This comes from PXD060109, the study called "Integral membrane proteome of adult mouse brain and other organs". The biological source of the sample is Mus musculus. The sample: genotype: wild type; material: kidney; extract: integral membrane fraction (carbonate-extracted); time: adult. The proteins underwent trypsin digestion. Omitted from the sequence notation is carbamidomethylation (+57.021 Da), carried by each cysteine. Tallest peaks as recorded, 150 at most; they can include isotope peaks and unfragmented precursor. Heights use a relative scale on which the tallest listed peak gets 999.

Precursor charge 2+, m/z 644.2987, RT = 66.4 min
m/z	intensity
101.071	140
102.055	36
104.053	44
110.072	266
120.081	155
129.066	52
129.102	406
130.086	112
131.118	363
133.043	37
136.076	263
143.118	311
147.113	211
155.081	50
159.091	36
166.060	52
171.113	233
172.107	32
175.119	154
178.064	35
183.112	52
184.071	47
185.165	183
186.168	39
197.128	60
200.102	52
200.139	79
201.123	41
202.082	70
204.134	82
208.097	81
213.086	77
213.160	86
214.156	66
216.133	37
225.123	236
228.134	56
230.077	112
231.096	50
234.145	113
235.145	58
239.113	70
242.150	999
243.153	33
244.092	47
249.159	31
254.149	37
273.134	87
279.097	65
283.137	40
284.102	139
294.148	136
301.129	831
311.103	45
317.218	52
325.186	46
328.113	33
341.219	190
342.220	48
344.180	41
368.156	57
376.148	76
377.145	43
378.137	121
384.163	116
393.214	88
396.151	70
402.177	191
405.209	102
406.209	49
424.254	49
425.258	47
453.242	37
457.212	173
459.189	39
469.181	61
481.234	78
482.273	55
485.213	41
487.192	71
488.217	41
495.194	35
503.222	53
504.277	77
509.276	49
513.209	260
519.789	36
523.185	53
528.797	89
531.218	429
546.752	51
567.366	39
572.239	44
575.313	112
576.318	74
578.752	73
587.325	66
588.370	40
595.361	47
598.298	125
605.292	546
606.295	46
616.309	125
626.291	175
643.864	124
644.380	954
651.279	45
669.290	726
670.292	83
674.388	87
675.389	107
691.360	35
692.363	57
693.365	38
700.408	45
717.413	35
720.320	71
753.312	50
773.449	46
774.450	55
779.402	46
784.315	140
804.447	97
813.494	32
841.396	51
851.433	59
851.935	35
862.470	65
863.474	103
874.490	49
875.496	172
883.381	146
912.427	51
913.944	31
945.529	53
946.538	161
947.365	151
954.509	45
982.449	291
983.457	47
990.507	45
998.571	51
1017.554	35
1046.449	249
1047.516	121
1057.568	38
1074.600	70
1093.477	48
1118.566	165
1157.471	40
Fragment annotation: 147.11 y1 +K | 294.15 y2 +M[Oxidation] | 457.21 y3 +Y | 572.24 y4 +D | 669.29 y5 +P | 784.32 y6 +D | 1046.45 y8 +VY | 242.15 b2 +IQ | 341.22 b3 +V | 504.28 b4 +Y | 129.10 y1-H2O | 130.09 y1-NH3 | 393.21 y3-CH4SO | 605.29 y5-CH4SO | 651.28 y5-H2O | 720.32 y6-CH4SO | 883.38 y7-CH4SO | 982.45 y8-CH4SO | 1157.47 y9-NH3 | 578.75 y9-H2O²⁺ | 225.12 b2-NH3 | 214.16 a2 | 328.11 int(DPD) | 376.15 int(YDP) | 523.19 int(PDYM[Oxidation]) | 101.07 Imm-Q | 104.05 Imm-M | 136.08 Imm-Y | 243.15 b2 M+1 | 342.22 b3 M+1 | 606.30 y5-CH4SO M+1 | 670.29 y5 M+1 | 983.46 y8-CH4SO M+1
Candidate: IQVYDPDYM[Oxidation]K
Chance of being right: 99%
Mods: oxidation on M9; Chemical formula: C58H86N12O19S; Monoisotopic mass: 1286.5853 Da; Precursor mass error: -1.9 ppm; Intensity explained: 35%; Cleavages seen: 8 of 9; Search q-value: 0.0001; Residues the ladder does not order: I1-Q2
Probable co-eluting peptide: VLQATVVAVGSGGK (2+, m/z 643.38): 204.13 y2 | 213.16 b2 | 405.21 y5 | 575.31 y7 | 773.45 y9 | 945.53 y11